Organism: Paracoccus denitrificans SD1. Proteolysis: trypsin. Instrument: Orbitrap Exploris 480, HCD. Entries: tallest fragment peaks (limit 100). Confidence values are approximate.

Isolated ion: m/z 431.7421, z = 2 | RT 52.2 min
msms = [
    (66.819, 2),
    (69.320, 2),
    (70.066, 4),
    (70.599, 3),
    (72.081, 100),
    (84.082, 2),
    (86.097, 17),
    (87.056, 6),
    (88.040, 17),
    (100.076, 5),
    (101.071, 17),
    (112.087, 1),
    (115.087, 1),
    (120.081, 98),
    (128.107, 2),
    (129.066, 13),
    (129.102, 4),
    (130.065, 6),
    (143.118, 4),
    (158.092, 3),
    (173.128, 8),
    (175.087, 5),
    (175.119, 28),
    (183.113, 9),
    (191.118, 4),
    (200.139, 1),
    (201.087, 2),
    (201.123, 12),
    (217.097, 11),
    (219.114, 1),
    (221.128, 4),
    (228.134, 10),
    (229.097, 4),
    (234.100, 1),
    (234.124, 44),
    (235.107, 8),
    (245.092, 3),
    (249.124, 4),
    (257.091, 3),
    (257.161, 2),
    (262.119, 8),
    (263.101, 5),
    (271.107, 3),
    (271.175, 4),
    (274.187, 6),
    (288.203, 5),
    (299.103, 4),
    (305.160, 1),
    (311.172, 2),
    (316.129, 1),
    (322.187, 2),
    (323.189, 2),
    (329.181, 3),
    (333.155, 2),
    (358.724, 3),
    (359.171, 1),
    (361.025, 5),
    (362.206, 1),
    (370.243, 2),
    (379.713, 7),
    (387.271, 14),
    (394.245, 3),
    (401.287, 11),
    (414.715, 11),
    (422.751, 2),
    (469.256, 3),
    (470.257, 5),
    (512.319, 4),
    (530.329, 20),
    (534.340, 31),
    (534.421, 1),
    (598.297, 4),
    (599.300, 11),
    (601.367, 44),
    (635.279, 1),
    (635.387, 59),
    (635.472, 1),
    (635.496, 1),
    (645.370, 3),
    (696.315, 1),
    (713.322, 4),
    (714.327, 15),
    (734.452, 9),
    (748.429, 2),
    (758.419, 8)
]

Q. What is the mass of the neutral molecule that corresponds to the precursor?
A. The value is 861.470 Da, the product of (m/z − 1.00728) and 2.

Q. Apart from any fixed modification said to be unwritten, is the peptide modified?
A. No.

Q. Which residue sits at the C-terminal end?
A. The residue is arginine (R).

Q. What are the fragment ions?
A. 175.12 -> y1, 288.20 -> y2, 401.29 -> y3, 530.33 -> y4, 601.37 -> y5, 748.43 -> y6, 262.12 -> b2, 333.16 -> b3, 158.09 -> y1-NH3, 271.18 -> y2-NH3, 512.32 -> y4-H2O, 245.09 -> b2-NH3, 316.13 -> b3-NH3, 87.06 -> a1, 234.12 -> a2, 305.16 -> a3, 86.10 -> Imm-L/I, 112.09 -> Imm-R-NH3, 120.08 -> Imm-F

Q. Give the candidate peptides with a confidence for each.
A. NFAEILR (strong, 90%); NFAEIIR (very weak, 5%)
I/L variants: identical fragment masses.
Further peaks fit a co-eluting peptide: GAVTFLVR [z=2] - 129.07 -> b2, 228.13 -> b3, 274.19 -> y2, 329.18 -> b4, 387.27 -> y3, 534.34 -> y4, 635.39 -> y5, 734.45 -> y6